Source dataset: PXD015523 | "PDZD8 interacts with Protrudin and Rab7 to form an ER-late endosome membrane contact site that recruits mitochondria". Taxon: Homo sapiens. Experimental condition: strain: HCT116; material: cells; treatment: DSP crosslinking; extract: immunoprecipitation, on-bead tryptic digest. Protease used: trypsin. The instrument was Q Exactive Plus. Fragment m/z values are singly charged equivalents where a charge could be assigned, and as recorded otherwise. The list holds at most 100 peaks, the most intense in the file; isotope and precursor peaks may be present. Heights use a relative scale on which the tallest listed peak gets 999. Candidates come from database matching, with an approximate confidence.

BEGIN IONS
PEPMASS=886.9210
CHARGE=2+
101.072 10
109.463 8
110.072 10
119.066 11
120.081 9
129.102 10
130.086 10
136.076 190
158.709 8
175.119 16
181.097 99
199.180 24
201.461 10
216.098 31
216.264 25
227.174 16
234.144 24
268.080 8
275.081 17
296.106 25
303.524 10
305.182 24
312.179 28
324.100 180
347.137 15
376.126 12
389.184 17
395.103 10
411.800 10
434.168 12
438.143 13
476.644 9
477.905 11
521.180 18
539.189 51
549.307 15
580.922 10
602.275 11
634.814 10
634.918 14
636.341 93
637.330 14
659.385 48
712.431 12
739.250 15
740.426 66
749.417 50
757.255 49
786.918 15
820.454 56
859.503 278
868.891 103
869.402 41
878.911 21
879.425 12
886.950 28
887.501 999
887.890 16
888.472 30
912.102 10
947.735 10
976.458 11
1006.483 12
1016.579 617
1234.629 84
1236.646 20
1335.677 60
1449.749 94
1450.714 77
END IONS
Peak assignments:
  129.10 y1-18
  130.09 y1-17
  136.08 imm(Y)
  216.10 int. NT
  234.14 y2
  275.08 int. C[+57.0215]N
  296.11 a2
  305.18 y3
  324.10 b2
  376.13 int. C[+57.0215]NT
  434.17 int. NTW[+31.9898]
  438.14 b3
  521.18 b4-18
  539.19 b4
  549.31 y5
  636.34 y6
  739.25 b5-18
  749.42 y7
  757.26 b5
  820.45 y8
  1016.58 y10
  1234.63 y11
  1335.68 y12
  1449.75 y13
Call: YC[+57.0215]NTW[+31.9898]PVAISMLASK (high, 90%)
Mods: carbamidomethylation on C2 and dioxidation on W5; Chemical formula: C78H121N19O24S2; Share of listed intensity explained: 44%; Bonds covered: 10 of 14; Taxon: Homo sapiens; Neutral mass: 1771.827 Da; Order not fixed by the main ion series: Y1-C2, P6-V7, M11-L12, S14-K15